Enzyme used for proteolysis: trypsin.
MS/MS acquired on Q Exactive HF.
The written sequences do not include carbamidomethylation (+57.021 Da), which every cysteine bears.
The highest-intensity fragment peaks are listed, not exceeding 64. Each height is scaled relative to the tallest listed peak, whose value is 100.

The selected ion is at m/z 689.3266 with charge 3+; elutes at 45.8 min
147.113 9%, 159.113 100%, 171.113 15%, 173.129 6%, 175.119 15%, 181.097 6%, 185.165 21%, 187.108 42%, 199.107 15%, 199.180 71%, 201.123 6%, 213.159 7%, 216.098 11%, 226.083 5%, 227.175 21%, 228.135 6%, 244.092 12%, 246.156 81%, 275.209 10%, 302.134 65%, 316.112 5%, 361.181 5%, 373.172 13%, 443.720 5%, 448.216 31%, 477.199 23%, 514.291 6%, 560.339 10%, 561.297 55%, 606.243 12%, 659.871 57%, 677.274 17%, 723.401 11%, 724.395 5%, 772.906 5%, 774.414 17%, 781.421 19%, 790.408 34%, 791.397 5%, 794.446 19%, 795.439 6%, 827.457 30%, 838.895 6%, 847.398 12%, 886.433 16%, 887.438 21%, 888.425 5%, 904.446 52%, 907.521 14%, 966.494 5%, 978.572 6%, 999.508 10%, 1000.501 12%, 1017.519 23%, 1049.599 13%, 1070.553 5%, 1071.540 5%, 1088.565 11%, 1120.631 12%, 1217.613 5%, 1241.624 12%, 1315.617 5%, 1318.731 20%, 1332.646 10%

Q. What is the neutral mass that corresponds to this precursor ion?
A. By the relation M = (m/z − 1.00728) × 3, M is 2064.958 Da.

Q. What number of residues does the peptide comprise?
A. Length: 19 residues.

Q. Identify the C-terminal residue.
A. Arginine (R).

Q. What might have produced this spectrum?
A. SVDAPTYDEALNTQISDAR
Estimated probability: 99%

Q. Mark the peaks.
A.
* 175.119 = y1
* 246.156 = y2
* 361.181 = y3
* 181.097 = y3²⁺
* 448.216 = y4
* 561.297 = y5
* 790.408 = y7
* 904.446 = y8
* 1017.519 = y9
* 1088.565 = y10
* 1217.613 = y11
* 1332.646 = y12
* 847.398 = y15²⁺
* 187.108 = b2
* 302.134 = b3
* 373.172 = b4
* 216.098 = y4-NH3²⁺
* 886.433 = y8-H2O
* 887.438 = y8-NH3
* 443.720 = y8-H2O²⁺
* 999.508 = y9-H2O
* 1000.501 = y9-NH3
* 1070.553 = y10-H2O
* 1071.540 = y10-NH3
* 1315.617 = y12-NH3
* 838.895 = y15-NH3²⁺
* 159.113 = a2
* 171.113 = int PT-CO
* 173.129 = int IS-CO
* 199.107 = int PT
* 201.123 = int IS
* 228.135 = int LN
* 316.112 = int DEA
* 477.199 = int PTYD
* 606.243 = int PTYDE
* 677.274 = int PTYDEA

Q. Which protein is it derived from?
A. Oxidoreductase,beta-subunit (FRAAL1050, Q0RRV0), residues 314 to 332.

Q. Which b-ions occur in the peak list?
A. b2, b3 and b4.